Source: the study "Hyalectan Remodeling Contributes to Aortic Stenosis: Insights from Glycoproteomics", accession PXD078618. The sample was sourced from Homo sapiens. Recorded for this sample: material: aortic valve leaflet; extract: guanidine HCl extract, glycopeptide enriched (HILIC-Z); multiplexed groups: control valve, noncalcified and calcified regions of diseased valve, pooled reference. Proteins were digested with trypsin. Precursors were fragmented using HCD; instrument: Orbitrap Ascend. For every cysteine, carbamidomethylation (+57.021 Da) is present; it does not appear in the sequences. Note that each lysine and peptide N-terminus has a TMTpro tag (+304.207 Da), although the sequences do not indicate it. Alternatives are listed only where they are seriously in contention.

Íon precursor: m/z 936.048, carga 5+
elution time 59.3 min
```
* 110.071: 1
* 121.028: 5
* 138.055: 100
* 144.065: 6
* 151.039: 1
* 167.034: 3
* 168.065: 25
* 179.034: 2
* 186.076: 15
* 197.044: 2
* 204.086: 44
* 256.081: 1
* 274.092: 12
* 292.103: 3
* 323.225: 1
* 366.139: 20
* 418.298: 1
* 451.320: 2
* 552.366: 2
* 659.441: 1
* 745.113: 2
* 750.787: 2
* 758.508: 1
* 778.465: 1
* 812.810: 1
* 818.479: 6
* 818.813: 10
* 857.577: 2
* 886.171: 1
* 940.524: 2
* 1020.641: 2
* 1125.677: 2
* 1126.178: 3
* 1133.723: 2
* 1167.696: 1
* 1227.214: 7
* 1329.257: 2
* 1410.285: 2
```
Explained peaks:
* 451.32 = y1 +K
* 552.37 = y2 +T
* 418.30 = b1 +L
* 659.44 = b3 +LQ
* 758.51 = b4 +V
* 857.58 = b5 +V
* 1020.64 = b6 +Y
* 1133.72 = b7 +L
* 138.06 = oxonium HexNAc fragment
* 144.07 = oxonium HexNAc fragment
* 168.07 = oxonium HexNAc-2H2O
* 186.08 = oxonium HexNAc-H2O
* 204.09 = oxonium HexNAc
* 366.14 = oxonium HexHexNAc
* 750.79 = Y0³⁺
* 818.48 = Y1³⁺
* 886.17 = Y2³⁺
* 1125.68 = Y0²⁺
* 1227.21 = Y1²⁺
* 110.07 = H immonium
* 818.81 = Y1³⁺ M+1
* 1126.18 = Y0²⁺ M+1
Putative peptide: LLQVVYLHSNNITK carrying about 2426 Da of N-glycan of unsettled composition [0.90]